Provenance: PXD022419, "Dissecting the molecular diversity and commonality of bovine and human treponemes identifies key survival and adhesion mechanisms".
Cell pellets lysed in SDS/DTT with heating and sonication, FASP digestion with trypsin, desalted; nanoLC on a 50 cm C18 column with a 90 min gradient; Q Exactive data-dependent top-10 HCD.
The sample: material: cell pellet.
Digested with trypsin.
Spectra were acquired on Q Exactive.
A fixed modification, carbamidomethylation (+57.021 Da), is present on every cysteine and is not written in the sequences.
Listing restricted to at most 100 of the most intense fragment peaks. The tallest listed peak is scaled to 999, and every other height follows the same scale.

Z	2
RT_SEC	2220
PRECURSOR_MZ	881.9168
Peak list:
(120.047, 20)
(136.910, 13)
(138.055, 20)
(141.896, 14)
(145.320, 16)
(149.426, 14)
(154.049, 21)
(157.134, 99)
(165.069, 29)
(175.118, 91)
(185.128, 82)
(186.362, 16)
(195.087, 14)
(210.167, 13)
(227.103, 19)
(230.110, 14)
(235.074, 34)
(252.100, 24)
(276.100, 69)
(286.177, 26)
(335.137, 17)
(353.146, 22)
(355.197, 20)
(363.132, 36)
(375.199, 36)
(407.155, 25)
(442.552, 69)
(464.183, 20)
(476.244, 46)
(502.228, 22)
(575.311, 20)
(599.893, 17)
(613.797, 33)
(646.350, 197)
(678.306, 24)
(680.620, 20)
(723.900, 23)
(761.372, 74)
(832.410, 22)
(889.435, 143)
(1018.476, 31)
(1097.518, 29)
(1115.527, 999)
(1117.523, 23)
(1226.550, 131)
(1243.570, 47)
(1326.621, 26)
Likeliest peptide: ALTSM(ox)QPEGADAVTAER
Certainty: 99%
Close rivals: none close
Elemental formula: C71H119N21O29S | Calculated mass: 1761.8203 Da | Share of listed intensity explained: 80% | Bonds covered: 12 of 16 | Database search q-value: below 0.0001 | Protein match: Arginine--tRNA ligase (argS, A0AA87TEW0) | Residues: 15-31 | Observed mass: 1761.819 Da
Labelled peaks:
| m/z | ion |
|---|---|
| 157.134 | a2 |
| 175.118 | y1 |
| 185.128 | b2 |
| 227.103 | int PE |
| 235.074 | int SM(ox) |
| 276.100 | int M(ox)Q |
| 286.177 | b3 |
| 355.197 | b4-H2O |
| 363.132 | int SM(ox)Q |
| 375.199 | y3 |
| 476.244 | y4 |
| 502.228 | b5-H2O |
| 575.311 | y5 |
| 646.350 | y6 |
| 761.372 | y7 |
| 832.410 | y8 |
| 889.435 | y9 |
| 1018.476 | y10 |
| 1097.518 | y11-H2O |
| 1115.527 | y11 |
| 1226.550 | y12-NH3 |
| 1326.621 | y13-CH4SO |